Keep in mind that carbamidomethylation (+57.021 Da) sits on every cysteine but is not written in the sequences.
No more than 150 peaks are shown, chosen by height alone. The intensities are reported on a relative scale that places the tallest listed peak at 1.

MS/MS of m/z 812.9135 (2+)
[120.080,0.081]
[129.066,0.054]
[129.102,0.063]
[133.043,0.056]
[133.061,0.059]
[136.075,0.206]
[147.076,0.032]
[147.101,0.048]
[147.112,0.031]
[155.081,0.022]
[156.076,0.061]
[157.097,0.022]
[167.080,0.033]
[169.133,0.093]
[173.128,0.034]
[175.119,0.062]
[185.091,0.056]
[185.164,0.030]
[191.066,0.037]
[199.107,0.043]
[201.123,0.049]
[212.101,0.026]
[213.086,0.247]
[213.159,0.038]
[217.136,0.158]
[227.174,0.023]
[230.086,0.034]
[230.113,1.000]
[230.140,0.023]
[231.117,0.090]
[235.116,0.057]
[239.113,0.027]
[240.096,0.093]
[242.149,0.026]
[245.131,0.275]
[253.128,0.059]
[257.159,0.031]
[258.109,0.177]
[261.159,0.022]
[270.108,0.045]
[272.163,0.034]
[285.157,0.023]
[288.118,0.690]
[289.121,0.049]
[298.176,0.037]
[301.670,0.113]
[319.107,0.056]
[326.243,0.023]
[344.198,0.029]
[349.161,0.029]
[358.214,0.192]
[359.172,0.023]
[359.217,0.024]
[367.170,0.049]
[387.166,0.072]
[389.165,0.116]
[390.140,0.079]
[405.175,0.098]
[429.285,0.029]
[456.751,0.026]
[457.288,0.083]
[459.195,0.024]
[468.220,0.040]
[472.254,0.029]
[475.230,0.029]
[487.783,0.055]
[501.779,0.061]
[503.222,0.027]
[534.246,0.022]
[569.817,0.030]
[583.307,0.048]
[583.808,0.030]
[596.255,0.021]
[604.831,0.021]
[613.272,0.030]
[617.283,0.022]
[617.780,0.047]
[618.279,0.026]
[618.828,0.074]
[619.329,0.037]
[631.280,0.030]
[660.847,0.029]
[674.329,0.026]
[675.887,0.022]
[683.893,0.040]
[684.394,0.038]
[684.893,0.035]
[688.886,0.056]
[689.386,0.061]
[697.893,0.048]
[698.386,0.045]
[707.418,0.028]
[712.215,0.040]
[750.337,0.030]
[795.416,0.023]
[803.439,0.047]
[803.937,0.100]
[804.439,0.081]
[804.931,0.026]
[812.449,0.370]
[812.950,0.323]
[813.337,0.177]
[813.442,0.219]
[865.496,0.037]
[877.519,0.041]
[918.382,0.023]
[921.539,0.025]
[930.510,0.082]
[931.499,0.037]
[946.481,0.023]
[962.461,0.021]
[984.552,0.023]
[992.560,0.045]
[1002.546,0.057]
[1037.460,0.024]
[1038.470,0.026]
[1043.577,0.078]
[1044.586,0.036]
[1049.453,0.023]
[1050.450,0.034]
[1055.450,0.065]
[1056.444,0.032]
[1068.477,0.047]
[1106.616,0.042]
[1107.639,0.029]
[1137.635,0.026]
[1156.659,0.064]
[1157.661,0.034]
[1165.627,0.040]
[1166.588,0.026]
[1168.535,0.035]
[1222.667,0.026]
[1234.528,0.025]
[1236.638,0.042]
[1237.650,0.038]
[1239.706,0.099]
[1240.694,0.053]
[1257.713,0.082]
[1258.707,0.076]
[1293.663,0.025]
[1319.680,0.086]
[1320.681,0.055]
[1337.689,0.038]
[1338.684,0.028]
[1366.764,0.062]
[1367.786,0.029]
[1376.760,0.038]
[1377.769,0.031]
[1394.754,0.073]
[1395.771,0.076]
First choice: LMLVLHGTHYATPDG (99%)
Molecular formula: C73H113N19O21S
Theoretical neutral mass: 1623.8079 Da
Precursor mass error: +2.8 ppm
Bond coverage: 11 of 14
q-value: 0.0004
Protein: Mucin-2 (Fcgbpl1, E9PVG8)
Location: 2031-2045
Observed mass: 1623.812 Da
Termini: one end was not made by the enzyme
Order taken from the database: L1-M2, G7-T8, D14-G15
Peak annotations: 136.075 = Imm-Y, 191.066 = y2, 217.136 = a2, 245.131 = b2, 270.108 = y3-H2O, 288.118 = y3, 289.121 = y3 isotope, 326.243 = int(LVL), 344.198 = int(MLV), 358.214 = b3, 359.217 = b3 isotope, 389.165 = y4, 429.285 = a4, 457.288 = b4, 459.195 = int(GTHY), 501.779 = b9^2, 583.307 = b10^2, 583.808 = b10^2 isotope, 618.828 = b11^2, 619.329 = b11^2 isotope, 707.418 = b6, 865.496 = b8, 918.382 = y9, 984.552 = b9-H2O, 1002.546 = b9, 1037.460 = y10-H2O, 1038.470 = y10-H2O isotope, 1055.450 = y10, 1165.627 = b10, 1168.535 = y11, 1236.638 = b11, 1237.650 = b11 isotope, 1319.680 = b12-H2O, 1320.681 = b12-H2O isotope, 1337.689 = b12, 1338.684 = b12 isotope

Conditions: Derived from Mus musculus. The enzyme used for digestion was trypsin. Which instrument and fragmentation? Q Exactive HF and HCD.